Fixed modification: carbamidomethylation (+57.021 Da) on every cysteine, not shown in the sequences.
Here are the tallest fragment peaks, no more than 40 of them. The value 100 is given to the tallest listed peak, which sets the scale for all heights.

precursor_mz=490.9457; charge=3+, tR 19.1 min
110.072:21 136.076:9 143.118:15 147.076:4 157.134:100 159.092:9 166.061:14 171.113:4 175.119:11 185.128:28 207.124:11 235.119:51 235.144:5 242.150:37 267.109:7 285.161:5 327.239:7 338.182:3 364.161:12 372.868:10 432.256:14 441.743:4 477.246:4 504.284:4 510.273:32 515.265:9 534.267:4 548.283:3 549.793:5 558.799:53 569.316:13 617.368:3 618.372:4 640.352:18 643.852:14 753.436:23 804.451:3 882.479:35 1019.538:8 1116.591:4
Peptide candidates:
1) AIGLPHEIAHGSLR, 99%
Formula: C65H107N21O18 | Calculated monoisotopic mass: 1469.8103 Da | Error: +3.4 ppm | Matched intensity: 86% | Bond coverage: 10 of 13 | Neutral mass: 1469.815 Da | Peptide ends: one end was not made by the enzyme | Residues whose order the peaks leave open: A1-I2, G11-L13
Marked peaks:
- 110.072: immonium H
- 143.118: int(IG-CO)
- 157.134: a2
- 171.113: int(IG)
- 175.119: y1
- 185.128: b2
- 207.124: int(PH-CO)
- 235.119: int(PH)
- 242.150: b3
- 267.109: int(HE)
- 285.161: y5++
- 364.161: int(PHE)
- 432.256: y4
- 441.743: y8++
- 477.246: int(LPHE)
- 510.273: y9++
- 548.283: int(PHEIA)
- 549.793: y10-H2O++
- 558.799: y10++
- 569.316: y5
- 640.352: y6
- 643.852: y12++
- 753.436: y7
- 882.479: y8
- 1019.538: y9
- 1116.591: y10

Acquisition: Sample details: organism: SEM1b microbial consortium (Ruminiclostridium thermocellum, Coprothermobacter proteolyticus, Methanothermobacter thermautotrophicus and others); material: cells from culture; medium: spruce cellulose medium; time: 38 h. Digestion of the proteins employed trypsin. Tandem mass spectra were obtained on Q Exactive by means of HCD fragmentation.